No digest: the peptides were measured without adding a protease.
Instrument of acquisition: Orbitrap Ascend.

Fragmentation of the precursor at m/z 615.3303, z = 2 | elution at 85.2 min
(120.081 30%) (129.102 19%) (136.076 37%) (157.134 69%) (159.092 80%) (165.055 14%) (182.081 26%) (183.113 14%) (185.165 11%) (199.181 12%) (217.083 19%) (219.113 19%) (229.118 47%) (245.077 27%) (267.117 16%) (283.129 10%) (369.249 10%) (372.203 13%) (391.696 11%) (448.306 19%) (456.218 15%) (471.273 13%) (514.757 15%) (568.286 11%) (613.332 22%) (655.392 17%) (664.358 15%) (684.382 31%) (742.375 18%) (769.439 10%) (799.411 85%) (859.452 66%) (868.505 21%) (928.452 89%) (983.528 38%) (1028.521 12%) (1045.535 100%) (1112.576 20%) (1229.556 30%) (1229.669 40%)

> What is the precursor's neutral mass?
Neutral mass: 1228.646 Da; formula: (m/z − 1.00728) × 2.

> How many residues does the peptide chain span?
11 amino acid residues.

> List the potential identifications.
ALWGKVNVDEV - confident, 99%

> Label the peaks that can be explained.
157.134  a2
159.092  immonium W
217.083  int DE-28
229.118  y2-18
245.077  int DE
372.203  int WGK
471.273  int WGKV
514.757  y9-17^2
655.392  b6
769.439  b7
859.452  y8
868.505  b8
983.528  b9
1045.535  y9
1112.576  b10

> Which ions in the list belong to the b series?
b6, b7, b8, b9 and b10.

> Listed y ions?
y8 and y9.

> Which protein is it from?
Hemoglobin subunit beta (HBB, P68871), residues 14 to 24.

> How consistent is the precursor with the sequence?
The computed m/z is 615.3299; the error is therefore +0.7 ppm.